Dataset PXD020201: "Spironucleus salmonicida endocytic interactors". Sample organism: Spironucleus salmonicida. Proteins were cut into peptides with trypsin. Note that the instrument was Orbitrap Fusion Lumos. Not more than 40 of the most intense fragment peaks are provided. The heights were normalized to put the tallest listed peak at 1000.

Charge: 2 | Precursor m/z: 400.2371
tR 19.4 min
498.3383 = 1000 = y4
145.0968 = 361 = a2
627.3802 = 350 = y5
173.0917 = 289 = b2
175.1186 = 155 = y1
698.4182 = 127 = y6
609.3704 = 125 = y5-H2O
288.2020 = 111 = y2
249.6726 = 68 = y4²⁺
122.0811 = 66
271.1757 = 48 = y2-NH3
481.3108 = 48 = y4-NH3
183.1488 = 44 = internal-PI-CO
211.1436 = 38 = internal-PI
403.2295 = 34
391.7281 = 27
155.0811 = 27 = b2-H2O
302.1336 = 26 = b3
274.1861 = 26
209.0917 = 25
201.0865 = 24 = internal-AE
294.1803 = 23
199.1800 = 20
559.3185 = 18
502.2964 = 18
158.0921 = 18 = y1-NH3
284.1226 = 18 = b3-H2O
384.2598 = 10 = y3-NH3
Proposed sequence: TAEPILR (0.99)
Theoretical neutral mass: 798.4600 Da
Precursor error: -0.4 ppm
Explained intensity: 92%
Bond coverage: 5 of 6
Taxon: Spironucleus salmonicida
Measured neutral mass: 798.460 Da
Order not fixed by the main ion series: P4-I5